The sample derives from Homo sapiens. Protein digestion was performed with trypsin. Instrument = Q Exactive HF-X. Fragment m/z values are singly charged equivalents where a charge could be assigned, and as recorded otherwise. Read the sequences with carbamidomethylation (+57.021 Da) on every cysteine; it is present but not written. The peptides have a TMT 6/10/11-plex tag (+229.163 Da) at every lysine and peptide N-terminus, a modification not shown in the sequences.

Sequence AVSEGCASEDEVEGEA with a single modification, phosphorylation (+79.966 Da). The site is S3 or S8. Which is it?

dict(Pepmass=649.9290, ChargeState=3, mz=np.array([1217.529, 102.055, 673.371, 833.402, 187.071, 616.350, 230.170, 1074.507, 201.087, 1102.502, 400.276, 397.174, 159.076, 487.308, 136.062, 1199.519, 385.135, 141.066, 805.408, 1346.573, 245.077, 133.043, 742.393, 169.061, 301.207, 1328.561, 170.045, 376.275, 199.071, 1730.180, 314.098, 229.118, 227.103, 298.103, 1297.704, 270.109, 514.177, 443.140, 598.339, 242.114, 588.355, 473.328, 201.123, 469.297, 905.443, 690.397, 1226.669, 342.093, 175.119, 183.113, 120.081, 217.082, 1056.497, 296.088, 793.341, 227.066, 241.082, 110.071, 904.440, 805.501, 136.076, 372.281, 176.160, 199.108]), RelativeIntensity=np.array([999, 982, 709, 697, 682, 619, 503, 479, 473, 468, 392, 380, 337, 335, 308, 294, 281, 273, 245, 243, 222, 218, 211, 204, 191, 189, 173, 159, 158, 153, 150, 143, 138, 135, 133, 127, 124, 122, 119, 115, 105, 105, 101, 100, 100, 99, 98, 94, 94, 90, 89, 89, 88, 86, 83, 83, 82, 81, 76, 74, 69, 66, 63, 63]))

S8 is the site: AVSEGCAS(ph)EDEVEGEA. For b4 at 616.350, b5 at 673.371 and b6 at 833.402, S8 gives a match and placement on S3 gives none.

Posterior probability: 99%
Identified fragments:
m/z 1217.529: b10-H3PO4
m/z 102.055: immonium E
m/z 673.371: b5
m/z 833.402: b6
m/z 616.350: b4
m/z 230.170: intact tag
m/z 201.087: y2-H2O
m/z 1102.502: b9-H3PO4
m/z 400.276: b2
m/z 487.308: b3
m/z 805.408: a6
m/z 1346.573: b11-H3PO4
m/z 133.043: immonium C(cam)
m/z 301.207: b1
m/z 598.339: b4-H2O
m/z 588.355: a4
m/z 469.297: b3-H2O
m/z 904.440: b7
m/z 372.281: a2